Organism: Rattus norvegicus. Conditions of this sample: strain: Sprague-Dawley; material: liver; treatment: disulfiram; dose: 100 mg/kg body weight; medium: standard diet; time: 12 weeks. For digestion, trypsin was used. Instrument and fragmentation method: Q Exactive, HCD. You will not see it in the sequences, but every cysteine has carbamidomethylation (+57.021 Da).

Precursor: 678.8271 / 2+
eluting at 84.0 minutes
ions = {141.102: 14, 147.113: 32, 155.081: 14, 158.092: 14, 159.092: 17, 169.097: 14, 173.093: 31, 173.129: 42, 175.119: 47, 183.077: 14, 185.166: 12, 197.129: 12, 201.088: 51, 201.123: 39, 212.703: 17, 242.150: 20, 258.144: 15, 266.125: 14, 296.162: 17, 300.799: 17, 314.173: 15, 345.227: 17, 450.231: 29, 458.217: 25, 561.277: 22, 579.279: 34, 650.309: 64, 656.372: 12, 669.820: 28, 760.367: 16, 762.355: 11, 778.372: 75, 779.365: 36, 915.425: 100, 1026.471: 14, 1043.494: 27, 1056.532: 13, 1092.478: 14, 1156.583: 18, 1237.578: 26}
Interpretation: EALQHQAETSSR
Confidence in the match: high, 99%
Modified residues: none
Formula: C54H89N19O22
Theoretical neutral mass: 1355.6430 Da
Bonds covered: 8 of 11
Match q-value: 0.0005
Taxon: Rattus norvegicus
Observed mass: 1355.640 Da
Specificity: one end was not made by the enzyme
Order taken from the database: E1-A2, T9-S11
Fragment matches:
mz,ion
158.092,y1-NH3
173.093,a2
175.119,y1
183.077,b2-H2O
201.088,b2
242.150,internal LQ
266.125,internal QH
296.162,b3-H2O
314.173,b3
450.231,y4
458.217,y8²⁺
561.277,b5-H2O
579.279,b5
650.309,y6
669.820,precursor-H2O²⁺
760.367,b7-H2O
778.372,b7
915.425,y8
1026.471,y9-NH3
1043.494,y9
1156.583,y10